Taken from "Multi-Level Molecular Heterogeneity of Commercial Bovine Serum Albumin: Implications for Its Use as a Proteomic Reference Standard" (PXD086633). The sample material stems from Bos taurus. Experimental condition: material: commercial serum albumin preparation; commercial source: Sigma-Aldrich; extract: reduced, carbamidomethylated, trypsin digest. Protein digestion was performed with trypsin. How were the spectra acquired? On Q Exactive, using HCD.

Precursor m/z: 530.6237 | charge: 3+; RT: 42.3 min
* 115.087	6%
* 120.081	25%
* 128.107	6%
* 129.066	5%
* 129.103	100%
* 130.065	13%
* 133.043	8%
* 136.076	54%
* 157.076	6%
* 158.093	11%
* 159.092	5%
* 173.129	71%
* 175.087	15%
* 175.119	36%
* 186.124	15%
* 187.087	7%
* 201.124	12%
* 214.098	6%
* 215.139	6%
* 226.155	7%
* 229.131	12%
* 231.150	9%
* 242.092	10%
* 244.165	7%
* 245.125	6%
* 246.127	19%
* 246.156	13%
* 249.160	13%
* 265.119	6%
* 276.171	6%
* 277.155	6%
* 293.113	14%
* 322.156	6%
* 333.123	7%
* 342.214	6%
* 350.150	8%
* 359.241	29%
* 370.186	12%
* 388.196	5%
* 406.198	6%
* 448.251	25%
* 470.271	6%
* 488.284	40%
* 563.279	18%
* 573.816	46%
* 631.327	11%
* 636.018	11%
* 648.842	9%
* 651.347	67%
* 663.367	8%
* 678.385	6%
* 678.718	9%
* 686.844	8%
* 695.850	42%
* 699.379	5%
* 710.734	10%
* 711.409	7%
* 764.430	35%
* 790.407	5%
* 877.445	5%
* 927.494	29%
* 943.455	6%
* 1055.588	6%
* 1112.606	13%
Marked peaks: 175.119 y1 +R; 246.156 y2 +A; 359.241 y3 +I; 488.284 y4 +E; 651.347 y5 +Y; 764.430 y6 +L; 927.494 y7 +Y; 1055.588 y8 +K; 1112.606 y9 +G; 276.171 b2 +KF; 663.367 b5 +W(ox)GK; 158.093 y1-17; 229.131 y2-17; 342.214 y3-17; 470.271 y4-18; 648.842 y10-18^2; 388.196 W(ox)GK internal; 406.198 LYE internal; 120.081 imm F; 136.076 imm Y; 159.092 imm W
Sequence: KFW(ox)GKYLYEIAR, probability 0.90
Modifications: oxidation on W3
Molecular formula: C78H112N18O18
Calculated mass: 1588.8402 Da
Precursor mass error: +5.7 ppm
Share of listed intensity explained: 40%
Backbone bonds with an ion: 10 of 11
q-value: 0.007
From protein: Albumin (ALB, P02769)
Precursor neutral mass: 1588.849 Da
Residues whose order the peaks leave open: K1-F2